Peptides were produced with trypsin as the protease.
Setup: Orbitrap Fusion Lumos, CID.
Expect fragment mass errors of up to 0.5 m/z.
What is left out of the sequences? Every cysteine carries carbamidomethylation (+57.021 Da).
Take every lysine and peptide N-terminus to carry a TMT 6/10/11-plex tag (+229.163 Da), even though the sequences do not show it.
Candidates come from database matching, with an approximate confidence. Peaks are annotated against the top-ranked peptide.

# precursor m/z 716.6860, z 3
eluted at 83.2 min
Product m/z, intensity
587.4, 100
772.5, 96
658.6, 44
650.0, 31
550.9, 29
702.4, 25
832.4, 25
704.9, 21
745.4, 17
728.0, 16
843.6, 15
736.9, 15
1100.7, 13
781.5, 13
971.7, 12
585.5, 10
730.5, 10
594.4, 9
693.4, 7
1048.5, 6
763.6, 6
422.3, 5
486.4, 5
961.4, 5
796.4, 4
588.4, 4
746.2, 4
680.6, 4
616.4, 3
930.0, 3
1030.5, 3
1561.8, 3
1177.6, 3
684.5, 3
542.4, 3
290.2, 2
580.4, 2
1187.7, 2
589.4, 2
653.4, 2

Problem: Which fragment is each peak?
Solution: y(2)+ +DR 290.2, y(5)+ +PAE 587.4, y(7)+ +SA 745.4, y(8)+ +S 832.4, y(9)+ +E 961.4, y(10)+ +S 1048.5, y(11)+ +E 1177.6, y(12)++ +Q 653.4, b(3)+ +VTW 616.4, b(4)+ +N 730.5, b(5)+ +L 843.6, b(5)++ 422.3, b(6)+ +Q 971.7, b(6)++ 486.4, b(7)+ +E 1100.7, b(7)++ 550.9, b(8)+ +S 1187.7, b(8)++ 594.4, b(11)++ +ESS 746.2, b(12)+ +A 1561.8, b(12)++ 781.5, b(15)++ +PAE 930.0, y(10)-H2O+ 1030.5, y(11)-H2O++ 580.4, b(8)-H2O++ 585.5, b(9)-H2O++ 650.0, b(10)-H2O++ 693.4, b(11)-H2O++ 736.9, b(12)-H2O++ 772.5, b(9)++ or y(6)+ 658.6, b(10)++ or a(4)+ 702.4

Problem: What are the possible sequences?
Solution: VTWNLQESESSAPAEDR
ID confidence: 99%

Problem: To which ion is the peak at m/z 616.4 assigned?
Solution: The ion b(3)+ accounts for m/z 616.4: the first 3 residues (VTW), charge 1+.

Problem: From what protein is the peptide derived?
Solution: PHD and RING finger domain-containing protein 1 (PHRF1, Q9P1Y6), residues 1403 to 1419.

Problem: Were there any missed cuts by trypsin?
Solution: No.

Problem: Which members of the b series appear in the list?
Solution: b3, b4, b5, b6, b7, b8, b11, b12 and b15.